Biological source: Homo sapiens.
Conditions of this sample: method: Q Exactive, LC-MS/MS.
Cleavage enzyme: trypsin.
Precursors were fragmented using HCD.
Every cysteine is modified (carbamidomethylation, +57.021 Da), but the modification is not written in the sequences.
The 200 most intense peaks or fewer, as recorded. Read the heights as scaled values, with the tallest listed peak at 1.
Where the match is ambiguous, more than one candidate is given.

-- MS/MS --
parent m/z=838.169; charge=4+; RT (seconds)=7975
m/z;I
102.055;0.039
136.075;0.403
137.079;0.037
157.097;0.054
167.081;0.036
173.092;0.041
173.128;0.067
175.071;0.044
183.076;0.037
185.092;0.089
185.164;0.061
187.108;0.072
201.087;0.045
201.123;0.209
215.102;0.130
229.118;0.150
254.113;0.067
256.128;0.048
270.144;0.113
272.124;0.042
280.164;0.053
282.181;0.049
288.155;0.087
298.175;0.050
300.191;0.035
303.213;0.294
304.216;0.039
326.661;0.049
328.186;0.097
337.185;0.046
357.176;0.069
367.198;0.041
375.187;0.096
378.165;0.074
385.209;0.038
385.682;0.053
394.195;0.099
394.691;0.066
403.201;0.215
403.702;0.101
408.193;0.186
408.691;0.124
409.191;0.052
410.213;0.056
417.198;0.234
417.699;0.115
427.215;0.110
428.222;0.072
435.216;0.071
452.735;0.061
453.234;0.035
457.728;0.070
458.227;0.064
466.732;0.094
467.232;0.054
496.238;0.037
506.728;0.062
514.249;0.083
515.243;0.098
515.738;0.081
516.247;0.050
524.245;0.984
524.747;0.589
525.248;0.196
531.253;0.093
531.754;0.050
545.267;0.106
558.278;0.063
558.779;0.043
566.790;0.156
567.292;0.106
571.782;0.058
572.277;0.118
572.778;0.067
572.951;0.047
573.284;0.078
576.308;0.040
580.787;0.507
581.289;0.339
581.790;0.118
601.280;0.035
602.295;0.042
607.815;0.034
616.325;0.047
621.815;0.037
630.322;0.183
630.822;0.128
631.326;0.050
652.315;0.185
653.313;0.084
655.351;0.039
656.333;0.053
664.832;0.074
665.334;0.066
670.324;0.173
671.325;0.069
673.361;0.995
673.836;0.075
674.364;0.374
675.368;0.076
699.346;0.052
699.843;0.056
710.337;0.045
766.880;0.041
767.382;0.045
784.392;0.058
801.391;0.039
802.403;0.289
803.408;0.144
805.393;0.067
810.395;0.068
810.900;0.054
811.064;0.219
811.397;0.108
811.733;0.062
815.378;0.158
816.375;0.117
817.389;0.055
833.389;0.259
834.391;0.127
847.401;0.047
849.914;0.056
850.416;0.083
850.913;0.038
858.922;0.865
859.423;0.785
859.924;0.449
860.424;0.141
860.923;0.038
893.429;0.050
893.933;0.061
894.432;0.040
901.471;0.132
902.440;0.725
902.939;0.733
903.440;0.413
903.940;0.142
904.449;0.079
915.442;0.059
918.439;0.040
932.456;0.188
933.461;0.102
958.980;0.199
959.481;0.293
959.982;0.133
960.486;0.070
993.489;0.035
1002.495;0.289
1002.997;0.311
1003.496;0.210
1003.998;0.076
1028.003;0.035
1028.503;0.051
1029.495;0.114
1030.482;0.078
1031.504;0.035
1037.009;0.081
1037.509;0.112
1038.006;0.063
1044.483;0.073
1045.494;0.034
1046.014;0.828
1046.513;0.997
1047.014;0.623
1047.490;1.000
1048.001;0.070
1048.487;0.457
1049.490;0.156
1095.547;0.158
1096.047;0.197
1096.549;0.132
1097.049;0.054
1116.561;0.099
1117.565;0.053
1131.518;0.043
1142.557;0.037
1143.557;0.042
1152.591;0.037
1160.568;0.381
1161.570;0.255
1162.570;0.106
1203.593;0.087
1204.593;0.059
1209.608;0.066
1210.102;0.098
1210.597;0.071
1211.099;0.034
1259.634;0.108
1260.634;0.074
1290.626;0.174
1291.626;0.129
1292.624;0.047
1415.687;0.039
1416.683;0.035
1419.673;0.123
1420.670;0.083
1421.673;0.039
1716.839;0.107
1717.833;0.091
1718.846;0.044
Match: EAARQNYVDLVSSLSPSLESSSQVEPGTDRK (very strong, 99%)
Mods: none
Elemental formula: C140H229N41O54
Calculated monoisotopic mass: 3348.6434 Da
Bond coverage: 23 of 30
Observed mass: 3348.647 Da
Residues the ladder does not order: E1-A2, R4-N6, S22-Q23, G27-D29, R30-K31
Fragment matches: 102.055: a_1 | 136.075: immonium Y | 137.079: immonium Y M+1 | 157.097: int SP-28 | 167.081: int SP-18 | 173.092: a_2 | 173.128: int SL-28 | 175.071: int SS | 183.076: b_2-18 | 185.092: int SP | 187.108: int VS | 201.087: b_2 | 201.123: int SL | 215.102: int VD | 229.118: int DL | 254.113: b_3-18 | 256.128: int PGT | 270.144: int SSL-18 | 272.124: b_3 | 280.164: int LSP-18 | 282.181: int LVS-18 | 288.155: int SSL | 298.175: int LSP | 300.191: int LVS | 303.213: y_2 | 304.216: y_2 M+1 | 326.661: b_6-18^2+ | 328.186: int VDL | 337.185: y_6^2+ | 357.176: int QVE | 375.187: int SSLS | 378.165: int YVD | 385.209: int SLSP | 408.193: b_7-18^2+ | 408.691: b_7-18^2+ M+1 | 409.191: b_7-18^2+ M+2 | 410.213: b_4-18 | 417.198: b_7^2+ | 417.699: b_7^2+ M+1 | 427.215: int PSLE | 457.728: b_8-18^2+ | 458.227: b_8-18^2+ M+1 | 466.732: b_8^2+ | 467.232: b_8^2+ M+1 | 514.249: int PSLES | 515.243: b_9-18^2+ | 524.245: b_9^2+ | 524.747: b_9^2+ M+1 | 525.248: b_9^2+ M+2 | 571.782: b_10-18^2+ | 572.277: b_10-17^2+ | 572.778: b_10-17^2+ M+1 | 572.951: y_16^3+ | 573.284: y_16^3+ M+1 | 576.308: y_5 | 580.787: b_10^2+ | 581.289: b_10^2+ M+1 | 581.790: b_10^2+ M+2 | 601.280: int PSLESS | 602.295: y_11^2+ | 630.322: b_11^2+ | 630.822: b_11^2+ M+1 | 631.326: b_11^2+ M+2 | 652.315: b_6-18 | 653.313: b_6-18 M+1 | 655.351: y_6-18 | 656.333: y_6-17 | 664.832: b_12-18^2+ | 665.334: b_12-18^2+ M+1 | 670.324: b_6 | 671.325: b_6 M+1 | 673.361: y_6 | 673.836: b_12^2+ | 674.364: y_6 M+1 | 675.368: y_6 M+2 | 710.337: y_13^2+ | 766.880: y_14^2+ | 767.382: y_14^2+ M+1 | 784.392: y_7-18 | 801.391: y_15-18^2+ | 802.403: y_7 | 803.408: y_7 M+1 | 805.393: a_7 | 810.395: y_15^2+ | 810.900: y_15^2+ M+1 | 815.378: b_7-18 | 816.375: b_7-18 M+1 | 833.389: b_7 | 834.391: b_7 M+1 | 849.914: y_16-18^2+ | 850.416: y_16-17^2+ | 850.913: y_16-17^2+ M+1 | 858.922: y_16^2+ | 859.423: y_16^2+ M+1 | 859.924: y_16^2+ M+2 | 860.424: y_16^2+ M+3 | 893.429: y_17-18^2+ | 893.933: y_17-17^2+ | 894.432: y_17-17^2+ M+1 | 901.471: y_8 | 902.440: y_17^2+ | 902.939: y_17^2+ M+1 | 903.440: y_17^2+ M+2 | 903.940: y_17^2+ M+3 | 932.456: b_8 | 933.461: b_8 M+1 | 958.980: y_18^2+ | 959.481: y_18^2+ M+1 | 959.982: y_18^2+ M+2 | 960.486: y_18^2+ M+3 | 993.489: y_19-18^2+ | 1002.495: y_19^2+ | 1002.997: y_19^2+ M+1 | 1003.496: y_19^2+ M+2 | 1003.998: y_19^2+ M+3 | 1037.009: y_20-18^2+ | 1037.509: y_20-18^2+ M+1 | 1038.006: y_20-18^2+ M+2 | 1046.014: y_20^2+ | 1046.513: y_20^2+ M+1 | 1047.014: y_20^2+ M+2 | 1047.490: b_9 | 1048.487: b_9 M+1 | 1049.490: b_9 M+2 | 1095.547: y_21^2+ | 1096.047: y_21^2+ M+1 | 1096.549: y_21^2+ M+2 | 1097.049: y_21^2+ M+3 | 1116.561: y_10 | 1117.565: y_10 M+1 | 1142.557: b_10-18 | 1143.557: b_10-18 M+1 | 1160.568: b_10 | 1161.570: b_10 M+1 | 1162.570: b_10 M+2 | 1203.593: y_11 | 1204.593: y_11 M+1 | 1209.608: y_23^2+ | 1210.102: y_23^2+ M+1 | 1210.597: y_23^2+ M+2 | 1211.099: y_23^2+ M+3 | 1259.634: b_11 | 1260.634: b_11 M+1 | 1290.626: y_12 | 1291.626: y_12 M+1 | 1292.624: y_12 M+2 | 1415.687: b_13-18 | 1416.683: b_13-18 M+1 | 1419.673: y_13 | 1420.670: y_13 M+1 | 1421.673: y_13 M+2 | 1716.839: y_16 | 1717.833: y_16 M+1 | 1718.846: y_16 M+2